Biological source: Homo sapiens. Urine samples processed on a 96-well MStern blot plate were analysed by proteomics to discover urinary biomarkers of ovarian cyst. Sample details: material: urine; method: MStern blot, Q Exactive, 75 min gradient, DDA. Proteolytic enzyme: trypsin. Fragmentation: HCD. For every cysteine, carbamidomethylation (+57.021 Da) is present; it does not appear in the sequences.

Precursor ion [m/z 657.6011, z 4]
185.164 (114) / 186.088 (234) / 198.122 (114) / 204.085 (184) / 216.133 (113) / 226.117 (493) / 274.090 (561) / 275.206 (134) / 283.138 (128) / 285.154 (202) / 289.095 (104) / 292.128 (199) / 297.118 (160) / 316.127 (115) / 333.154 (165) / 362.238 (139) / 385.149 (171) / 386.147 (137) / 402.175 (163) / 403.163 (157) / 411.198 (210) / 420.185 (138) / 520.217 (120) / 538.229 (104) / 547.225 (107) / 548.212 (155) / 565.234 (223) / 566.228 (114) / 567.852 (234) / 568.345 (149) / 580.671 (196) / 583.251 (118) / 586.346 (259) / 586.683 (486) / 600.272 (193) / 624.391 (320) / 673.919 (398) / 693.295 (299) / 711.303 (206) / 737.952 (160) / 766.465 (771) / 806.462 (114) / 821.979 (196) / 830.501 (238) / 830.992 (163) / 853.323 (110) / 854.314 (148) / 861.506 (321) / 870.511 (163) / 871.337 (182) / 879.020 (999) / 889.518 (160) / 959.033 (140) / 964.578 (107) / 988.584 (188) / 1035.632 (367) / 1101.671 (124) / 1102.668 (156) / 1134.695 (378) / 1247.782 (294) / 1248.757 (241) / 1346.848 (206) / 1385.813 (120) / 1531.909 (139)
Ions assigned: 275.21 y2+ +KK, 362.24 y3+ +S, 964.58 y8+, 1035.63 y9+ +A, 1134.70 y10+ +V, 567.85 y10++, 1247.78 y11+ +I, 624.39 y11++, 1346.85 y12+ +V, 673.92 y12++, 737.95 y13++ +Q, 1531.91 y14+ +G, 766.47 y14++, 830.50 y15++ +Q, 879.02 y16++ +P, 586.35 y16+++, 959.03 y17++ +C, 186.09 b2+ +QG, 333.15 b3+ +F, 420.19 b4+ +S, 583.25 b5+ +Y, 711.30 b6+ +Q, 871.34 b7+ +C, 821.98 y15-NH3++, 870.51 y16-NH3++, 316.13 b3-NH3+, 402.18 b4-H2O+, 403.16 b4-NH3+, 565.23 b5-H2O+, 566.23 b5-NH3+, 693.30 b6-H2O+, 853.32 b7-H2O+, 854.31 b7-NH3+, 198.12 internal PQ-CO, 216.13 internal SK, 226.12 internal PQ, 283.14 internal PQG, 285.15 internal GQV, 289.10 internal QC, 292.13 internal YQ, 386.15 internal QCP, 411.20 internal PQGQ, 586.68 y16+++ M+1
Match: QGFSYQCPQGQVIVAVRSIFSKK
Match confidence: very high, 99%
Molecular formula: C118H187N33O33S
Precursor error: +2.4 ppm
Share of listed intensity explained: 73%
From protein: Dermatopontin (DPT, Q07507)
Species: Homo sapiens